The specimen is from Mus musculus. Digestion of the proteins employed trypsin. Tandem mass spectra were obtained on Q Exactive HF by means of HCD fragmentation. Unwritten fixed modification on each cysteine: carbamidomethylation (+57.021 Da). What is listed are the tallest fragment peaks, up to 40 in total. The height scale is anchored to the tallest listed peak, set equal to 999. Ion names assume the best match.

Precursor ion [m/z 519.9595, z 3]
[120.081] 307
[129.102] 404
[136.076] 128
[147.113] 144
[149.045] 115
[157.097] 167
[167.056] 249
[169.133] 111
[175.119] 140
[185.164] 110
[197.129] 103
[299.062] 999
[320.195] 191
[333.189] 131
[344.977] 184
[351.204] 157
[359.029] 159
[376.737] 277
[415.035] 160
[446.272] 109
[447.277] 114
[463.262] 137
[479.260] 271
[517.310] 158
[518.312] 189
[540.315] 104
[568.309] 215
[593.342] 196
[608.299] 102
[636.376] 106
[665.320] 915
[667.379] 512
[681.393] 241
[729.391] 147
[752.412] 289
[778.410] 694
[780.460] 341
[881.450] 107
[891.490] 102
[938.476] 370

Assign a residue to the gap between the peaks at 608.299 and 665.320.
The peaks are 57.021 apart, matching glycine (G) with residue mass 57.021.

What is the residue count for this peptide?
Number of residues: 15.

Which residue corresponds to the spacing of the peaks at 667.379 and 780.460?
The spacing comes out at 113.081. That corresponds to leucine or isoleucine (L/I), residue mass 113.084.

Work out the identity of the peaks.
[(147.11, "y1 +K"), (351.20, "y3 +GF"), (479.26, "y5 +GA"), (608.30, "y6 +E"), (665.32, "y7 +G"), (778.41, "y8 +I"), (891.49, "y9 +L"), (197.13, "b2 +VP"), (568.31, "b5 +KEN"), (667.38, "b6 +V"), (780.46, "b7 +L"), (447.28, "b8 2+ +I"), (540.32, "b10 2+ +GE"), (129.10, "y1-H2O"), (169.13, "a2"), (681.39, "PKENVL internal"), (120.08, "F immonium")]

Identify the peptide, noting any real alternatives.
VPKENVLIGEGAGFK (very strong)

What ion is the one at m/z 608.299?
The annotation at m/z 608.299 is y6, which stands for the last 6 residues (EGAGFK), charge 1+.